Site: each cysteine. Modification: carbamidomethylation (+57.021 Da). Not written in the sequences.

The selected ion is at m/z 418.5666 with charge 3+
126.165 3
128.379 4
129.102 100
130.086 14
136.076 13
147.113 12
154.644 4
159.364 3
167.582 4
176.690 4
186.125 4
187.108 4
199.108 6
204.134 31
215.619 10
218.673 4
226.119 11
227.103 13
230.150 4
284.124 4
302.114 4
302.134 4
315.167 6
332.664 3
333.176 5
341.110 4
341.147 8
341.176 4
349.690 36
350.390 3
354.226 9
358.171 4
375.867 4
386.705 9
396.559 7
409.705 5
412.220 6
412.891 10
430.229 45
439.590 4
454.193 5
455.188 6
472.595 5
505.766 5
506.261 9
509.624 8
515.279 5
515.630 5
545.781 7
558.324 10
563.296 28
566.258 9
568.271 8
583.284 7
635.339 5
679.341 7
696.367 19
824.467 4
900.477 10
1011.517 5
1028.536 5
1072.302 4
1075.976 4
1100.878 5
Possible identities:
1. KPQDNLKPEGK, probability 99%
Chemical formula: C54H92N16O18
Calculated mass: 1252.6776 Da
Intensity explained: 70%
Bond coverage: 9 of 10
Organism: Trichoplusia ni
Precursor neutral mass: 1252.678 Da
Assigned peaks: y1-H2O (129.102), y4 (430.229), y2 (204.134), y10++ (563.296), b6 (696.367), y1-NH3 (130.086), internal PE (227.103), y1 (147.113), b4-H2O++ (226.119), parent-NH3+++ (412.891), y5 (558.324), y4++ (215.619), y8 (900.477), y9-NH3++ (506.261), b5-NH3 (566.258), internal PQDNL (568.271), internal PQD (341.147), b6-NH3 (679.341), b5 (583.284), b10-NH3++ (545.781), internal PE-CO (199.108), y4-H2O (412.220), internal PQDN (455.188), y3-H2O (315.167), y3 (333.176), y9-H2O++ (505.766), y9-NH3 (1011.517), y9 (1028.536), y2-H2O (186.125), internal PEG (284.124), y10+++ (375.867), b7 (824.467), y2-NH3 (187.108)

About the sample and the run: This one is from Trichoplusia ni. The sample: strain: High Five cells; material: purified recombinant human UBR4/KCMF1/CALM1 complex with copurified insect proteins; extract: HisTrap affinity and size-exclusion purification. Protease: trypsin. Fragmentation: HCD; instrument: Orbitrap Exploris 480.